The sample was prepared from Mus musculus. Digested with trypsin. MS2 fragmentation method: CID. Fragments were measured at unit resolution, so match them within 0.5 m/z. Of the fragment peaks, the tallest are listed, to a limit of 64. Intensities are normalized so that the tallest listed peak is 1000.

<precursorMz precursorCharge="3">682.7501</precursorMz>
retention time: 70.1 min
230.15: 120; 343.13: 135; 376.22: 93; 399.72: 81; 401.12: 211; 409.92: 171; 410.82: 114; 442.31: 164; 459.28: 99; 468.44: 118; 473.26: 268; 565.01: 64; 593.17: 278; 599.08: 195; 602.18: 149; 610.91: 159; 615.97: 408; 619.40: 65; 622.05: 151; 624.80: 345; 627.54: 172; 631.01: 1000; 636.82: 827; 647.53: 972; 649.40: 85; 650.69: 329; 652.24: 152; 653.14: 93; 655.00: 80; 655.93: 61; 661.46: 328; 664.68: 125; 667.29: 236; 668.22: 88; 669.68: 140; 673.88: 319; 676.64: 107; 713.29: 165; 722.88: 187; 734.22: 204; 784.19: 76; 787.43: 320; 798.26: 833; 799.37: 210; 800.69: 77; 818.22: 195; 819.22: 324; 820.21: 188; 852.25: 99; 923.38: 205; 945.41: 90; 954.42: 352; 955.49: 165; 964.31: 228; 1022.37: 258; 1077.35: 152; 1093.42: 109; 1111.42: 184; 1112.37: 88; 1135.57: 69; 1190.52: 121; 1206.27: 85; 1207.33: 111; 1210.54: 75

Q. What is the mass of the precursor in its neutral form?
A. 2045.228 Da. Working: subtract the proton mass 1.00728 from the m/z, then multiply by 3.

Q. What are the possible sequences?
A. (tmt)-LISGLPSLTHPVEPK(tmt)
Est. probability: 99%
Runners-up: none

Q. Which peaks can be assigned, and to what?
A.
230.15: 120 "?"; 343.13: 135 "b1"; 376.22: 93 "y1"; 399.72: 81 "y5^2+"; 401.12: 211 "?"; 409.92: 171 "?"; 410.82: 114 "?"; 442.31: 164 "?"; 459.28: 99 "?"; 468.44: 118 "y6^2+"; 473.26: 268 "y2"; 565.01: 64 "?"; 593.17: 278 "?"; 599.08: 195 "?"; 602.18: 149 "y3"; 610.91: 159 "?"; 615.97: 408 "b10-18^2+"; 619.40: 65 "?"; 622.05: 151 "?"; 624.80: 345 "b10^2+"; 627.54: 172 "?"; 631.01: 1000 "?"; 636.82: 827 "?"; 647.53: 972 "?"; 649.40: 85 "?"; 650.69: 329 "?"; 652.24: 152 "?"; 653.14: 93 "?"; 655.00: 80 "?"; 655.93: 61 "?"; 661.46: 328 "?"; 664.68: 125 "?"; 667.29: 236 "y10^2+"; 668.22: 88 "?"; 669.68: 140 "?"; 673.88: 319 "b11^2+"; 676.64: 107 "?"; 713.29: 165 "b5"; 722.88: 187 "b12^2+"; 734.22: 204 "?"; 784.19: 76 "?"; 787.43: 320 "b13^2+"; 798.26: 833 "y5"; 799.37: 210 "y5 iso1"; 800.69: 77 "?"; 818.22: 195 "?"; 819.22: 324 "?"; 820.21: 188 "?"; 852.25: 99 "?"; 923.38: 205 "?"; 945.41: 90 "?"; 954.42: 352 "?"; 955.49: 165 "?"; 964.31: 228 "?"; 1022.37: 258 "?"; 1077.35: 152 "?"; 1093.42: 109 "?"; 1111.42: 184 "?"; 1112.37: 88 "?"; 1135.57: 69 "?"; 1190.52: 121 "?"; 1206.27: 85 "?"; 1207.33: 111 "?"; 1210.54: 75 "?"

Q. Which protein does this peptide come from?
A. N-alpha-acetyltransferase 25, NatB auxiliary subunit (Naa25, Q8BWZ3), residues 696 to 710.

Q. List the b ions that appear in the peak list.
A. b1, b5, b10, b11, b12 and b13.

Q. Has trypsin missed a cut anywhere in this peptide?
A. It has none.

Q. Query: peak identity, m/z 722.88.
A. Assignment for m/z 722.88: b12^2+, i.e. the first 12 residues (LISGLPSLTHPV), charge 2+.